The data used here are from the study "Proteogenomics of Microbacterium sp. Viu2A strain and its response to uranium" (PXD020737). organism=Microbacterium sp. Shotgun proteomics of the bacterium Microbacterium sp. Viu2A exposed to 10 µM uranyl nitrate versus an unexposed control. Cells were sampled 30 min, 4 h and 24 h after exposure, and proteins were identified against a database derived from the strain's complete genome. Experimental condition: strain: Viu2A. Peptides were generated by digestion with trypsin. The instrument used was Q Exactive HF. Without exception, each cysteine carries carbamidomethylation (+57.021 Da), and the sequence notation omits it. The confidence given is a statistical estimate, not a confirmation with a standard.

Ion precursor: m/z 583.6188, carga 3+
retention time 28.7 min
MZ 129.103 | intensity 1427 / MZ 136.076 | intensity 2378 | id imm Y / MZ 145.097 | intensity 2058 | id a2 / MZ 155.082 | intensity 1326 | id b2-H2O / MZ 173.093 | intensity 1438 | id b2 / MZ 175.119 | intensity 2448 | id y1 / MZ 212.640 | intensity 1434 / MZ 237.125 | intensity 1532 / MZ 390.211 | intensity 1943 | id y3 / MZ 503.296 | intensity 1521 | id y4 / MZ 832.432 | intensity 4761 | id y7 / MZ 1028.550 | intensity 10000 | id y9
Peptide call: ATYM(+15.99)THPVSNQLSQR, probability 90%
Mods: oxidation on M4; Chemical formula: C73H117N23O25S; Calculated mass: 1747.8312 Da; Precursor error: +1.9 ppm; Bond coverage: 6 of 14; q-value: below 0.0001; Residues whose order the peaks leave open: A1-T2, Y3-H6, P7-V8, S9-Q11, S13-Q14